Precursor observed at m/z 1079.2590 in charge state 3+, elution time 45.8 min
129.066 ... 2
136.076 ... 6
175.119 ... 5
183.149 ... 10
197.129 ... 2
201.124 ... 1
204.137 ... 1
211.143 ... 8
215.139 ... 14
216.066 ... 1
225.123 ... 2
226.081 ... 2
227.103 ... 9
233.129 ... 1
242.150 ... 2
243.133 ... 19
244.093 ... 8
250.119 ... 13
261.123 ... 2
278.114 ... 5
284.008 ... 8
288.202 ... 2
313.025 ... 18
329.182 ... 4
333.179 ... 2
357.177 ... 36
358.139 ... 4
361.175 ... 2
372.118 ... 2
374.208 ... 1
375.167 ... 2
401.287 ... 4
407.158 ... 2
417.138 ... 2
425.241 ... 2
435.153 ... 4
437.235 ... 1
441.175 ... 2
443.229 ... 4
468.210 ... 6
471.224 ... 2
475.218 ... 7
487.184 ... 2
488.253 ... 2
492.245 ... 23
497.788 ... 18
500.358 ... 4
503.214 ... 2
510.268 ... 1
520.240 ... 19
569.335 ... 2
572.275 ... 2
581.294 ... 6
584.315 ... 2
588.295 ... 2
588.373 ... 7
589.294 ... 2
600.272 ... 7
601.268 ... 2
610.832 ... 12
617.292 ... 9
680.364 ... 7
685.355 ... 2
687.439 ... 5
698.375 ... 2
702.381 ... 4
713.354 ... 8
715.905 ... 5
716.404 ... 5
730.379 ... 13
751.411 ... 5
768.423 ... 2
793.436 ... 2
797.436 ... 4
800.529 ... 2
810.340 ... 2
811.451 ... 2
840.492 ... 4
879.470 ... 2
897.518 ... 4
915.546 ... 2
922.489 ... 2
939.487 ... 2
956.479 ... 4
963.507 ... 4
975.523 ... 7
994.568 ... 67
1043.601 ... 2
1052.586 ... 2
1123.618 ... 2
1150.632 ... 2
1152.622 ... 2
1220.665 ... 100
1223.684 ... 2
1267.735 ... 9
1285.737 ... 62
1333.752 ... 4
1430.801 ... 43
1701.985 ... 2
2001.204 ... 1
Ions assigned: y11 (1220.665), y9 (994.568), y13 (1430.801), internal LEN (357.177), internal LENY (520.240), b2 (243.133), y9^2 (497.788), a2 (215.139), internal NY-28 (250.119), y11^2 (610.832), internal PI-28 (183.149), internal PE (227.103), internal EN (244.093), internal PI (211.143), y17^2 (975.523), immonium Y (136.076), y13^2 iso1 (716.404), internal NY (278.114), y13^2 (715.905), y1 (175.119), y3 (401.287), y8 (897.518), y4 (500.358), y7 (840.492), y14^2 (797.436), y12 (1333.752), internal NYP (375.167), b2-18 (225.123), y10 (1123.618), internal NYPI (488.253), y2 (288.202), internal EN-18 (226.081), internal ENY (407.158), internal YP (261.123), internal SL (201.124), internal YPI (374.208), internal YP-28 (233.129)
Match: (ac)-LSLVVHGPGDLRLENYPIPEPGPNEVLLR (high, 99%)
Molecular formula: C147H235N39O43; Calculated mass: 3234.7401 Da; Error: +4.7 ppm; Intensity explained: 60%; Bond coverage: 14 of 28; Order not fixed by the main ion series: L1-S2, L3-R12, L13-N15, P23-E25

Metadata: Material from Homo sapiens was analysed. Fragmentation by HCD.